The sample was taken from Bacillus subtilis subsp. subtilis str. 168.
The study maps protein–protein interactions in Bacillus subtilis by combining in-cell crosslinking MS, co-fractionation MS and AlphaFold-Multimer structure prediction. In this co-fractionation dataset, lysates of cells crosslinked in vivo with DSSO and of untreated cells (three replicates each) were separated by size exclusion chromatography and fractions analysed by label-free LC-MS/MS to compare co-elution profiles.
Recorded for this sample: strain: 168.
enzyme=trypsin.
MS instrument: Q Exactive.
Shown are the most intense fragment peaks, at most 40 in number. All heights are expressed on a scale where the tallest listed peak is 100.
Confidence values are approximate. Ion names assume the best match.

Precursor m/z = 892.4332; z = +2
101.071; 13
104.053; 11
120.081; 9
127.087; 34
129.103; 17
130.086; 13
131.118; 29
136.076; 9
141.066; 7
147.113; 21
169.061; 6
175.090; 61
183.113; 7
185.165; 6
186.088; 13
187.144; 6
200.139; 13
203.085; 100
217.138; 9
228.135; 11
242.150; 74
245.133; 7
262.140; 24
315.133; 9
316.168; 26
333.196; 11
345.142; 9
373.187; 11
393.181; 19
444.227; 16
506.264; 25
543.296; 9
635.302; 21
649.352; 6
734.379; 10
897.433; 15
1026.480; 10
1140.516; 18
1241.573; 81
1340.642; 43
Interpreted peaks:
m/z 101.071: imm Q
m/z 104.053: imm M
m/z 129.103: y1-H2O
m/z 130.086: y1-NH3
m/z 136.076: imm Y
m/z 147.113: y1
m/z 175.090: a2
m/z 200.139: internal QV-CO
m/z 203.085: b2
m/z 217.138: internal ML-CO
m/z 228.135: internal QV
m/z 242.150: internal LQ
m/z 245.133: internal ML
m/z 262.140: y2
m/z 316.168: b3
m/z 345.142: internal TNE
m/z 373.187: internal MLQ
m/z 393.181: y3
m/z 444.227: b4
m/z 506.264: y4
m/z 543.296: b5
m/z 635.302: y5
m/z 734.379: y6
m/z 897.433: y7
m/z 1026.480: y8
m/z 1140.516: y9
m/z 1241.573: y10
m/z 1340.642: y11
First choice: AMLQVTNEYVELMDK (almost certain, 99%)
Elemental formula: C77H126N18O26S2; Precursor error: -0.8 ppm; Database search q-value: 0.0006; Protein match: Glutamine--fructose-6-phosphate aminotransferase [isomerizing] (glmS, P0CI73); Neutral mass: 1782.852 Da; Specificity: one end was not made by the enzyme; Order taken from the database: A1-M2